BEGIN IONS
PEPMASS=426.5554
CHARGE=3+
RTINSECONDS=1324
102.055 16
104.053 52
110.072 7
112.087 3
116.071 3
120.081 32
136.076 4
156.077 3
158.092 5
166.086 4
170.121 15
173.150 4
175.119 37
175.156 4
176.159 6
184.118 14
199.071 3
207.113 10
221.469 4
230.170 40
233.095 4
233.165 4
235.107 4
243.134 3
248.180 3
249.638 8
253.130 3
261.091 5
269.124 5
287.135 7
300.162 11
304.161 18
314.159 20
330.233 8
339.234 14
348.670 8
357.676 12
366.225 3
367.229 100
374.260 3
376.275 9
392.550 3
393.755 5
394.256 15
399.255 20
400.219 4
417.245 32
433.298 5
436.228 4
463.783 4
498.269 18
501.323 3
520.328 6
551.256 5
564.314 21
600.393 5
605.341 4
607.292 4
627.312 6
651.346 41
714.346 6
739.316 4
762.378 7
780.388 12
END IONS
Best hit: [+229.1629]-HMESFIER
Estimated probability: 99%
Next best: none
Modified residues: a TMT 6/10/11-plex tag on the N-terminus; Formula: C53[13C]4H89N14[15N]O16S; Calculated mass: 1276.6437 Da; Intensity explained: 75%
Peak assignments: 175.119 [y1+]; 304.161 [y2+]; 417.245 [y3+]; 564.314 [y4+]; 651.346 [y5+]; 780.388 [y6+]; 367.229 [b1+]; 184.118 [b1++]; 498.269 [b2+]; 249.638 [b2++]; 627.312 [b3+]; 314.159 [b3++]; 714.346 [b4+]; 357.676 [b4++]; 158.092 [y1-NH3+]; 287.135 [y2-NH3+]; 400.219 [y3-NH3+]; 762.378 [y6-H2O+]; 348.670 [b4-H2O++]; 339.234 [a1+]; 207.113 [int. SF-CO]; 233.095 [int. ME-CO]; 235.107 [int. SF]; 243.134 [int. IE]; 261.091 [int. ME]; 102.055 [imm. E]; 104.053 [imm. M]; 110.072 [imm. H]; 112.087 [imm. R-NH3]; 120.081 [imm. F]; 230.170 [whole tag]

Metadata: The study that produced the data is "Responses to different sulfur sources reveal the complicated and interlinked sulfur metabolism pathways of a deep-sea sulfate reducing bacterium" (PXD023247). Species: Oceanidesulfovibrio marinus. Recorded for this sample: run type: fraction series; strain: CS1; material: cells. Protein cleavage by trypsin. For these measurements the instrument was Q Exactive Plus and fragmentation was done by HCD.